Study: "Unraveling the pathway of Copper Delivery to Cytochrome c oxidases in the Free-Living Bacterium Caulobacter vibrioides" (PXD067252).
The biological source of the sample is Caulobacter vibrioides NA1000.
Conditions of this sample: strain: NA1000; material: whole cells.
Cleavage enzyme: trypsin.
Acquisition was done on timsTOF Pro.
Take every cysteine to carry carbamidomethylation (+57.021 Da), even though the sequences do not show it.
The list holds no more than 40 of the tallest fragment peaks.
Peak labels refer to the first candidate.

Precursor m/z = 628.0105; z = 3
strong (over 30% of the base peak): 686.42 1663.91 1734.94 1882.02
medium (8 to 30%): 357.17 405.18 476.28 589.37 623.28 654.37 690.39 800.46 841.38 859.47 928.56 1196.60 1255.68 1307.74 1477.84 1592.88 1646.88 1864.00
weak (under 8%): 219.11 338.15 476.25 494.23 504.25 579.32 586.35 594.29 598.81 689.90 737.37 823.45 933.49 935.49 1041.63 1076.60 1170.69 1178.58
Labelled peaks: 476.28 y4, 589.37 y5 +L, 686.42 y6 +P, 800.46 y7 +N, 928.56 y8 +K, 1041.63 y9 +I, 1170.69 y10 +E, 1307.74 y11 +H, 654.37 y11²⁺, 689.90 y12²⁺ +A, 1477.84 y13 +V, 1592.88 y14 +D, 1663.91 y15 +A, 1734.94 y16 +A, 219.11 b2 +FA, 405.18 b4 +AD, 504.25 b5 +V, 841.38 b8 +AHE, 1196.60 b11 +IKN, 598.81 b11²⁺, 1646.88 y15-NH3, 823.45 y15-H2O²⁺, 859.47 y16-NH3²⁺, 1178.58 b11-H2O, 476.25 a5, 1882.02 precursor, 338.15 internal AHE, 357.17 internal AADV
Peptide matches:
- FAADVAHEIKNPLTSIR (firm, 99%)
Mods: none
Mass error: -0.6 ppm
Matched intensity: 84%
Cleavages seen: 13 of 16
Protein: histidine kinase (chvG, A0A0H3C4S8)
Location: 303-319
Neutral mass: 1881.010 Da